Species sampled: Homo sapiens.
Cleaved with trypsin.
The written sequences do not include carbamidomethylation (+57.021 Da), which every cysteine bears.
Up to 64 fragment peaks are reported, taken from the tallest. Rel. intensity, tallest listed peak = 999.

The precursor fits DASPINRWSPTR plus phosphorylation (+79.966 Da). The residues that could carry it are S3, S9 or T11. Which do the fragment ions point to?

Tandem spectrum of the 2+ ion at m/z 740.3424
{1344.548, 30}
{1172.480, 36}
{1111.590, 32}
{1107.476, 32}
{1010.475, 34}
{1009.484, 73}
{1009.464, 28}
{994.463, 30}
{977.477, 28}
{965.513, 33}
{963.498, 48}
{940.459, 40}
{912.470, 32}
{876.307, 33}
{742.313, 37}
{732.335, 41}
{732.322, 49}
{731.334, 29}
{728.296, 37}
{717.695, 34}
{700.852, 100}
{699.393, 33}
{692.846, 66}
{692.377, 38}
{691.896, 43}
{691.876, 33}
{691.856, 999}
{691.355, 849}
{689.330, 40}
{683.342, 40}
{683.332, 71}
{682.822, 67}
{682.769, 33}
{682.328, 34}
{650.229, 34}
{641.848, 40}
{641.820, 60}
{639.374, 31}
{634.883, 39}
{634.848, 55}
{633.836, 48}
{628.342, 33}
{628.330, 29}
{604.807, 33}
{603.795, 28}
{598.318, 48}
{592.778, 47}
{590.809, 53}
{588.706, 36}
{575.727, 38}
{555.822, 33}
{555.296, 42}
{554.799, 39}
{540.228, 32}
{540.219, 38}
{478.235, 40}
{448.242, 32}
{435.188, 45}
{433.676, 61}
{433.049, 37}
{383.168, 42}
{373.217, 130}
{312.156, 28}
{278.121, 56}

The residue carrying it is S9: DASPINRWS[Phospho]PTR. The assignment to S9 agrees with y3+ at 373.217 and b9+ at 1107.476, while the assignment to T11 does not. Ion(s) y4+ at 540.219, y9++ at 603.795 and b8+ at 940.459: match for S9, no match for S3.

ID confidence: secure
What each peak is:
- 373.22: y3+
- 540.22: y4+
- 554.80: y9-H3PO4++
- 555.30: y9-H3PO4++ isotope
- 598.32: y10-H3PO4++
- 603.80: y9++
- 628.33: y5-H3PO4+
- 633.84: y11-H3PO4++
- 682.82: y11++
- 691.36: parent-H3PO4++
- 691.86: parent-H3PO4++ isotope
- 731.33: parent-H2O++
- 912.47: a8+
- 940.46: b8+
- 1009.48: b9-H3PO4+
- 1107.48: b9+